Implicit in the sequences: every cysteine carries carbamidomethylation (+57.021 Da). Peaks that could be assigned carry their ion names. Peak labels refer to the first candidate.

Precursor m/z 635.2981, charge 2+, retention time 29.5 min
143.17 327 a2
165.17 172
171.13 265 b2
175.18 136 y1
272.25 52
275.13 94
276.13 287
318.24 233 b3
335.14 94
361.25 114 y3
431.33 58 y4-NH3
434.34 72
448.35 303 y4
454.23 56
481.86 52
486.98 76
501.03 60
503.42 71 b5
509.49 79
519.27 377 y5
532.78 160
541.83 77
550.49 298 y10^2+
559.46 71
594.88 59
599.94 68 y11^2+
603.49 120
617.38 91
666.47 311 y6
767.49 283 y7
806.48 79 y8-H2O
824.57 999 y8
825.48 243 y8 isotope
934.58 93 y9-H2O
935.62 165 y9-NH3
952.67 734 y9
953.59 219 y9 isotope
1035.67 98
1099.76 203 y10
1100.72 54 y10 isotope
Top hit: AVM(+15.99)QGTFASGER
ID confidence: 0.99
Lower-ranked matches: n/a
Precursor error: -0.2 ppm
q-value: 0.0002
Stretches of unproven order: G10-E11

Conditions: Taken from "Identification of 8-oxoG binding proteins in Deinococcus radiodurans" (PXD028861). The sample was sourced from Deinococcus radiodurans R1 = ATCC 13939 = DSM 20539. Cleavage enzyme: trypsin. Fragmented using HCD. Fragment masses are of low resolution, good to about 0.5 m/z.